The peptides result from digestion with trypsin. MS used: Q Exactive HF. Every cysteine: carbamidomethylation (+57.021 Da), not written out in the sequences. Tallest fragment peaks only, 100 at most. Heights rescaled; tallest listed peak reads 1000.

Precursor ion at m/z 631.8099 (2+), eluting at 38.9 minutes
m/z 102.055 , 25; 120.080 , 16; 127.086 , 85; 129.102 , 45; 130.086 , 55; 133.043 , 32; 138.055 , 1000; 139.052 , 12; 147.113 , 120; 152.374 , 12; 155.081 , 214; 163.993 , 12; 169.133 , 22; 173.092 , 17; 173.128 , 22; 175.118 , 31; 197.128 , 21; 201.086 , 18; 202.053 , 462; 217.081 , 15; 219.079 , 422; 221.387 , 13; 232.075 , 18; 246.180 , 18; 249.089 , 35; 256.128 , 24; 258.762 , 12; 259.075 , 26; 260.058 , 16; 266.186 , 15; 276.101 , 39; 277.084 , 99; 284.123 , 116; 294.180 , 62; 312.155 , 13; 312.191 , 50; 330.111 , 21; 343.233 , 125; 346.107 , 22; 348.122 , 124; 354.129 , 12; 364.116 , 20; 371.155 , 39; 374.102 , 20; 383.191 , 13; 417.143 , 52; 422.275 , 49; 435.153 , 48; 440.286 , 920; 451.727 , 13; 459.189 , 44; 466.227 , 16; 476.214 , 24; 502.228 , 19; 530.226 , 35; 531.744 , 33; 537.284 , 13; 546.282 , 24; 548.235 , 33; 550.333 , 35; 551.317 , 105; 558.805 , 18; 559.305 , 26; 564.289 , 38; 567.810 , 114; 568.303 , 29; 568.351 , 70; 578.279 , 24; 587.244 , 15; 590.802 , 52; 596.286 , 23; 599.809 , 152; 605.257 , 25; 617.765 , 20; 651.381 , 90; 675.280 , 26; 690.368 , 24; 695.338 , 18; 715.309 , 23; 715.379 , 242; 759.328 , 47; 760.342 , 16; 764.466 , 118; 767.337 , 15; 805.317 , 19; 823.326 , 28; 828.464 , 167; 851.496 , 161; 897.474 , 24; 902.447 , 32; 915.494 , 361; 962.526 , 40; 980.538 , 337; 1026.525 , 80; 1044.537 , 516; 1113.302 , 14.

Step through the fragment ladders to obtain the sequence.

Precursor: m/z 631.8099; charge: 2+; neutral mass: 1261.605 Da.

Reading from the C-terminal end, the y series starts at water plus a proton (19.018):
y1 147.113: +128.095 = K
y2 246.180: +99.067 = V
y3 343.233: +97.053 = P
y4 440.286: +97.053 = P
y6 715.379: +275.093 = tentatively M(+15.99) + Q, order unknown
y7 828.464: +113.085 = L/I
y8 915.494: +87.030 = S
y9 1044.537: +129.043 = E
Between the last y ion and the whole peptide (MH+): 218.08 = tentatively A + M(+15.99), or M + S, order unknown

b series, N-terminal end first, starting from the mass of a proton (1.007):
b2 219.079: +218.072 = tentatively A + M(+15.99), or M + S, order unknown
b3 348.122: +129.043 = E
b4 435.153: +87.031 = S
b5 548.235: +113.082 = L/I
b7 823.326: +275.091 = tentatively M(+15.99) + Q, order unknown

Reading, N- to C-terminus: [218.072 Da]ESL[275.091 Da]PPVK (unresolved stretches are given as masses). Any L could be I.

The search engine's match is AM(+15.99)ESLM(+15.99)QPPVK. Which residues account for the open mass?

- AM(+15.99): calculated 218.073, observed 218.072
- M(+15.99)Q: calculated 275.094, observed 275.091
Calculated mass 1261.605 Da; observed 1261.605 Da.

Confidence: 99%
Peaks accounted for:
mz,ion
147.11,y1
246.18,y2
343.23,y3
440.29,y4
715.38,y6
828.46,y7
915.49,y8
1044.54,y9
596.29,y10++
219.08,b2
348.12,b3
435.15,b4
548.24,b5
823.33,b7
129.10,y1-H2O
130.09,y1-NH3
422.28,y4-H2O
551.32,y5-NH3
651.38,y6-CH4SO
764.47,y7-CH4SO
851.50,y8-CH4SO
980.54,y9-CH4SO
1026.53,y9-H2O
564.29,y10-CH4SO++
155.08,b2-CH4SO
284.12,b3-CH4SO
330.11,b3-H2O
371.16,b4-CH4SO
417.14,b4-H2O
530.23,b5-H2O
759.33,b7-CH4SO
805.32,b7-H2O
599.81,precursor-CH4SO++
169.13,int PV-CO
197.13,int PV
217.08,int ES
249.09,int M(+15.99)E-CO
259.08,int M(+15.99)E-H2O
276.10,int M(+15.99)Q
277.08,int M(+15.99)E
294.18,int PPV
346.11,int M(+15.99)ES-H2O
364.12,int M(+15.99)ES
476.21,int SLM(+15.99)Q
102.06,imm E